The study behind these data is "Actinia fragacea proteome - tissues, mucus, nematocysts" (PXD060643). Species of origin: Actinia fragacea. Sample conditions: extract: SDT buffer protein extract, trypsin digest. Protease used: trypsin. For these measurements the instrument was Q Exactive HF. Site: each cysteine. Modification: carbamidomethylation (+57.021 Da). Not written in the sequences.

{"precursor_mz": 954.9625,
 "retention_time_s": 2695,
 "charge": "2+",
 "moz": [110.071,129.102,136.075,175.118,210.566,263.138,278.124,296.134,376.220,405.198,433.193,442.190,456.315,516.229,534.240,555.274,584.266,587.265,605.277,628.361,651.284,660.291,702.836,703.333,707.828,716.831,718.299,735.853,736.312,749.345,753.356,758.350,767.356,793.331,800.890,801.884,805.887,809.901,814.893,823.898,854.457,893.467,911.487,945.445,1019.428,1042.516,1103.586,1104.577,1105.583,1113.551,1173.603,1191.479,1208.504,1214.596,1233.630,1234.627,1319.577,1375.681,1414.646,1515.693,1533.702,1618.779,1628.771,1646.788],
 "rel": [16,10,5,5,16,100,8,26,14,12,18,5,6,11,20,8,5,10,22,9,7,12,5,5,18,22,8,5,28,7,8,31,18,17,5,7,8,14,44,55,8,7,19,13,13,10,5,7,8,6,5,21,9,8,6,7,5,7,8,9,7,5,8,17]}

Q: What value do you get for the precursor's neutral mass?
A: First m/z − 1.00728, then × 2: 1907.910 Da.

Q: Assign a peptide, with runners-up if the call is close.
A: TGHHTAMGPEGDKLTLPF
Estimated probability: 99%

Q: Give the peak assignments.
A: 263.138 (y2), 376.220 (y3), 1173.603 (y11), 1375.681 (y13), 296.134 (b3), 433.193 (b4), 534.240 (b5), 605.277 (b6), 736.312 (b7), 793.331 (b8), 1019.428 (b10), 1191.479 (b12), 1319.577 (b13), 660.291 (b13(2+)), 716.831 (b14(2+)), 1533.702 (b15), 767.356 (b15(2+)), 1646.788 (b16), 823.898 (b16(2+)), 278.124 (b3-H2O), 516.229 (b5-H2O), 587.265 (b6-H2O), 718.299 (b7-H2O), 651.284 (b13-H2O(2+)), 1414.646 (b14-H2O), 707.828 (b14-H2O(2+)), 1515.693 (b15-H2O), 758.350 (b15-H2O(2+)), 1628.771 (b16-H2O), 814.893 (b16-H2O(2+)), 405.198 (a4), 456.315 (internal KLTL), 110.071 (H immonium)

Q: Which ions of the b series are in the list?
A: b3, b4, b5, b6, b7, b8, b10, b12, b13, b14, b15 and b16.

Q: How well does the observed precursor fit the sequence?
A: From the calculated m/z, 954.9673, an error of -5.0 ppm follows.

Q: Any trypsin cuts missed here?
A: Total missed: 1 (after K13).